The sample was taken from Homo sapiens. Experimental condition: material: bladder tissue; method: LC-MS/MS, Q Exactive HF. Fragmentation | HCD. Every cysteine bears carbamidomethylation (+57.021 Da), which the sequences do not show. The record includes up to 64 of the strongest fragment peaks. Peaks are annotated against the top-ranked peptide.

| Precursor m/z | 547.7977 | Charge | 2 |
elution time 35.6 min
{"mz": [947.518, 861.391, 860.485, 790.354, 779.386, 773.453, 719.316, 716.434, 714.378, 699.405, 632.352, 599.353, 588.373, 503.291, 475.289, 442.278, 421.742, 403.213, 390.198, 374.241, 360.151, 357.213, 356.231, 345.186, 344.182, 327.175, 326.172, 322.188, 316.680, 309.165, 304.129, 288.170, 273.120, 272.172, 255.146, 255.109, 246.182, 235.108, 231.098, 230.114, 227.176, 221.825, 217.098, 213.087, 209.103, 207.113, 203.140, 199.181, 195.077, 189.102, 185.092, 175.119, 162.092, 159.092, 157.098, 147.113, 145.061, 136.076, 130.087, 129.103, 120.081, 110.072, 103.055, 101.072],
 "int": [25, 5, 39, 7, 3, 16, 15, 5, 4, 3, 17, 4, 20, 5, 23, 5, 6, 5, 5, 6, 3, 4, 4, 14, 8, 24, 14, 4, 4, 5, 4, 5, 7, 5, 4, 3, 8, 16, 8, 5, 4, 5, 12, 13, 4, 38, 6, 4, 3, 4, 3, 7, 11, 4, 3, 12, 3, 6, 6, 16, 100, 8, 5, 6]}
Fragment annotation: immonium F 120.08, y8 860.49, a2 207.11, y9 947.52, y4 475.29, y5 588.37, b2 235.11, y7 773.45, y1-H2O 129.10, y1 147.11, b2-H2O 217.10, y2 246.18, internal SGQ 273.12, y1-NH3 130.09, y3 374.24, y8-H2O²⁺ 421.74, immonium Q 101.07, y6 716.43, internal TQ 230.11, y3-NH3 357.21, b3-H2O 304.13, y3-H2O 356.23, y6-NH3 699.41, internal SGQ-H2O 255.11, internal SSGQ 360.15, internal SG 145.06
Proposed sequence: FSSGQITQVK (firm)
Calculated mass: 1093.5768 Da; Bond coverage: 9 of 9; Protein match: Exportin-1 (XPO1, O14980); Protein positions: 181-190; Taxon: Homo sapiens; Order taken from the database: none